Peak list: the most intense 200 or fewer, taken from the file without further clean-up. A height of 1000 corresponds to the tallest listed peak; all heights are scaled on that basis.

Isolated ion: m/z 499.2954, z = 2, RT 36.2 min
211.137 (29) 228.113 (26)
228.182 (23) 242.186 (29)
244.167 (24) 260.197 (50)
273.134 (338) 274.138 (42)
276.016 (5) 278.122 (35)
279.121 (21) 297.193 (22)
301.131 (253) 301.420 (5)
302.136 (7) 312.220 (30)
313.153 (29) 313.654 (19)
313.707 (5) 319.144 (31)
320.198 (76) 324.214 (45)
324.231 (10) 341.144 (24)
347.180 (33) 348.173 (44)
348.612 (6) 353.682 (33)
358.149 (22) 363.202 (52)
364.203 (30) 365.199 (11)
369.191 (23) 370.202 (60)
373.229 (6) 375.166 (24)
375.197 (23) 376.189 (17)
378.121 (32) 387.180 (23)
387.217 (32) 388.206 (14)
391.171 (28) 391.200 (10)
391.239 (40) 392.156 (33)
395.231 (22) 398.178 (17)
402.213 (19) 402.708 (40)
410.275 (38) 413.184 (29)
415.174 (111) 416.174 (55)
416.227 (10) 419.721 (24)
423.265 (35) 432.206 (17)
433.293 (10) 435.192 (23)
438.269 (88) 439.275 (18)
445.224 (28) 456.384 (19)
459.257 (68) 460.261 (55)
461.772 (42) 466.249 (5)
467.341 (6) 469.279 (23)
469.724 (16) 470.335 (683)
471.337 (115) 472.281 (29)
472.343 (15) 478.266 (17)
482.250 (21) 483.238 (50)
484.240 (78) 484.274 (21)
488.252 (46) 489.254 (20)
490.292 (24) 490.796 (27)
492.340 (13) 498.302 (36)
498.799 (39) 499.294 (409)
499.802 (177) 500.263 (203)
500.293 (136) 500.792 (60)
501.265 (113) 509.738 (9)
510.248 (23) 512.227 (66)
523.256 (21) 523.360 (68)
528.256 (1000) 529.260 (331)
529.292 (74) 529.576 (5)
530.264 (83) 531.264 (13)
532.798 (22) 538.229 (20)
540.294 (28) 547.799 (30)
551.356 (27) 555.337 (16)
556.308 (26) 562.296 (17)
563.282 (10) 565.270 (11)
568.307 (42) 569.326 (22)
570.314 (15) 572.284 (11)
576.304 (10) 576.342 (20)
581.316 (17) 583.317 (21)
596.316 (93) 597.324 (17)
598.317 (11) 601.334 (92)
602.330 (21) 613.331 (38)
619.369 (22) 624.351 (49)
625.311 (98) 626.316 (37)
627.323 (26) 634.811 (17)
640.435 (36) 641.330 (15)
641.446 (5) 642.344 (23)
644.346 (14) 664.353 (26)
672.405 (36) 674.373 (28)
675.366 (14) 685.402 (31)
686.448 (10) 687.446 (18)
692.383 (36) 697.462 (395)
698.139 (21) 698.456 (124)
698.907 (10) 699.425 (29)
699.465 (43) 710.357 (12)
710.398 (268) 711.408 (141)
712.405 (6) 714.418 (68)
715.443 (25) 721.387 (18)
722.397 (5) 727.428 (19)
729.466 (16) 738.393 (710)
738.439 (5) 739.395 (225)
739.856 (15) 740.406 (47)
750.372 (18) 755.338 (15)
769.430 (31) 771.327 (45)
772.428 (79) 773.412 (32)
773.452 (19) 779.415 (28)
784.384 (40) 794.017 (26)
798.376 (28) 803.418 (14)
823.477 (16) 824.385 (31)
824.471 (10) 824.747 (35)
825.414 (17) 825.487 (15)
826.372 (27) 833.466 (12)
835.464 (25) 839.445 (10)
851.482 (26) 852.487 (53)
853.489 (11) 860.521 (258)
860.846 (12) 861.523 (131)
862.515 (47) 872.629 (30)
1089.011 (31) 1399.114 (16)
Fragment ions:
260.197,y2+
470.335,y4+
640.435,y6+
697.462,y7+
860.521,y8+
301.131,b2+
358.149,b3+
415.174,b4+
528.256,b5+
625.311,b6+
313.153,b6++
738.393,b7+
851.482,b8+
242.186,y2-H2O+
510.248,b5-H2O+
833.466,b8-H2O+
273.134,a2+
387.180,a4+
500.263,a5+
710.398,a7+
490.292,prec-H2O++
499.294,prec++
391.200,internal-YGGI
274.138,a2+ isotope
302.136,b2+ isotope
313.654,b6++ isotope
416.174,b4+ isotope
471.337,y4+ isotope
472.343,y4+ 2nd isotope
490.796,prec-H2O++ isotope
501.265,a5+ isotope
529.260,b5+ isotope
530.264,b5+ 2nd isotope
531.264,b5+ 3rd isotope
626.316,b6+ isotope
627.323,b6+ 2nd isotope
711.408,a7+ isotope
739.395,b7+ isotope
861.523,y8+ isotope
Putative IDs:
1) HYGGIPLIK: 0.99
Mods: none | Elemental formula: C48H76N12O11 | Calculated monoisotopic mass: 996.5757 Da | Precursor mass error: +0.6 ppm | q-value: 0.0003 | Precursor neutral mass: 996.576 Da | Order taken from the database: none

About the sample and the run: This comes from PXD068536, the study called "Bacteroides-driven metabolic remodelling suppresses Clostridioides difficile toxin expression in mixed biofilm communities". The sample was sourced from Phocaeicola dorei CL02T00C15. Recorded for this sample: strain: CL02T00C15; medium: SAB+ broth. Proteins were digested with trypsin. The instrument was timsTOF Pro.